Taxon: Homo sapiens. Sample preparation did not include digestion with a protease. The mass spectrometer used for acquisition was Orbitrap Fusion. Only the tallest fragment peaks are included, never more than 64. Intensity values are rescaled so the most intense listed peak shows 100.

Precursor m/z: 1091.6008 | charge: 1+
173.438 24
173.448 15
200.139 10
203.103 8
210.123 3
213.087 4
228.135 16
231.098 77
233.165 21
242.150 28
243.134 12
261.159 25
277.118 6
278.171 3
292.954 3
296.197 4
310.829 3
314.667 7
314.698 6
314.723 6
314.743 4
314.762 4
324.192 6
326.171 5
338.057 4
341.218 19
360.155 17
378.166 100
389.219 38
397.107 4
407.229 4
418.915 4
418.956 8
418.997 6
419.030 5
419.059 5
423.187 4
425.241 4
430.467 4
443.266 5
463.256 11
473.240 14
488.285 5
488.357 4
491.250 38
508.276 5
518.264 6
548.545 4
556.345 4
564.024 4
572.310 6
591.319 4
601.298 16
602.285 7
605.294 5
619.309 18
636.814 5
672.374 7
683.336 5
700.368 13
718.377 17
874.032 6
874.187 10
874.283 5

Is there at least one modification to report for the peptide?
No, there is none to report.

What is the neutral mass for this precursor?
The m/z less the proton mass (1.00728), all multiplied by 1, is 1090.594 Da.

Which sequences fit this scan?
TEFLQVIEI
Confidence: 98%

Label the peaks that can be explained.
378.166 [b3] | 231.098 [b2] | 491.250 [b4] | 389.219 [internal FLQ] | 242.150 [internal LQ] | 261.159 [internal FL] | 233.165 [internal FL-28] | 341.218 [internal LQV] | 619.309 [b5] | 718.377 [b6] | 228.135 [internal QV] | 601.298 [b5-18] | 473.240 [b4-18] | 700.368 [b6-18] | 243.134 [y2-18] | 463.256 [a4] | 200.139 [internal QV-28] | 203.103 [a2] | 602.285 [b5-17] | 277.118 [internal EF] | 518.264 [internal EFLQ] | 488.285 [internal FLQV]

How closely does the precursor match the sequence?
The computed m/z is 1091.5983; the error is therefore +2.3 ppm.

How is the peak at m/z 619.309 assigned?
That's b5 at m/z 619.309, in other words the first 5 residues (TEFLQ), charge 1+.